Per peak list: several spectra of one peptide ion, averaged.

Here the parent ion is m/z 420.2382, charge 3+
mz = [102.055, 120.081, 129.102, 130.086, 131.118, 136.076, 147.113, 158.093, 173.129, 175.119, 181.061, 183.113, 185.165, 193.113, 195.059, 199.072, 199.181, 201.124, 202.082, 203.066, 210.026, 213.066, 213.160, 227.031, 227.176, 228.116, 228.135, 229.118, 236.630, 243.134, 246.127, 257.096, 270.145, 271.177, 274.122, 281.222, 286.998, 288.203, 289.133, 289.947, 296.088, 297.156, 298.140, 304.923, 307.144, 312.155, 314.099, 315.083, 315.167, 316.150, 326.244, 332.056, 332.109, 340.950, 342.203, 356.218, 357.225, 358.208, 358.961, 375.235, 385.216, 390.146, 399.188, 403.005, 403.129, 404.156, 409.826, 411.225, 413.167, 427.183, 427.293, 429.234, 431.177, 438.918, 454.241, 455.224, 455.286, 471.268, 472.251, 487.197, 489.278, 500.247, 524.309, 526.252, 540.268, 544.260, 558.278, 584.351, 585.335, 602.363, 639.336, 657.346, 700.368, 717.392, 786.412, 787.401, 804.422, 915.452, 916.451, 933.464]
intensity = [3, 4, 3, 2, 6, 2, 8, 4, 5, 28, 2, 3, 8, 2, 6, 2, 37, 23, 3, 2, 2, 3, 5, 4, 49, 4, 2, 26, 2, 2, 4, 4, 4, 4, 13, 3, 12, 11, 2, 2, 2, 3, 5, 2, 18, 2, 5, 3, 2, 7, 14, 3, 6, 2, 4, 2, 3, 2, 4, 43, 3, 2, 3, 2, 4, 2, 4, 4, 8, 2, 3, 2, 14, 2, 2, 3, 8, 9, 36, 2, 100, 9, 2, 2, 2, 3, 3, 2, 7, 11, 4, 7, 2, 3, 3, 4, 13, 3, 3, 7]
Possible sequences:
- LLVESDINSIR [very high]
Modified residues: none; Chemical formula: C54H95N15O19; From protein: Keratin, type I cuticular Ha4 (KRT34, O76011); Location: 153-163; Taxon: Homo sapiens; Order not shown by the fragments: none
Fragment ions:
175.119,y1
288.203,y2
375.235,y3
489.278,y4
602.363,y5
717.392,y6
804.422,y7
933.464,y8
227.176,b2
326.244,b3
455.286,b4
657.346,b6
158.093,y1-NH3
271.177,y2-NH3
357.225,y3-H2O
358.208,y3-NH3
471.268,y4-H2O
472.251,y4-NH3
236.630,y4-NH3 2+
584.351,y5-H2O
585.335,y5-NH3
700.368,y6-NH3
786.412,y7-H2O
787.401,y7-NH3
915.452,y8-H2O
524.309,b5-H2O
639.336,b6-H2O
199.181,a2
427.293,a4
173.129,SI-CO internal
183.113,SI-H2O internal
185.165,LV-CO internal
201.124,SI internal
202.082,NS internal
203.066,SD internal
213.160,LV internal
228.135,IN internal
229.118,VE internal
297.156,INS-H2O internal
298.140,VES-H2O internal
314.099,ESD-H2O internal
315.167,INS internal
316.150,VES internal
332.109,ESD internal
342.203,LVE internal
429.234,LVES internal
431.177,VESD internal
102.055,imm(E)
916.451,y8-H2O 13C

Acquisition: The specimen is from Homo sapiens. How were the ions fragmented? By HCD.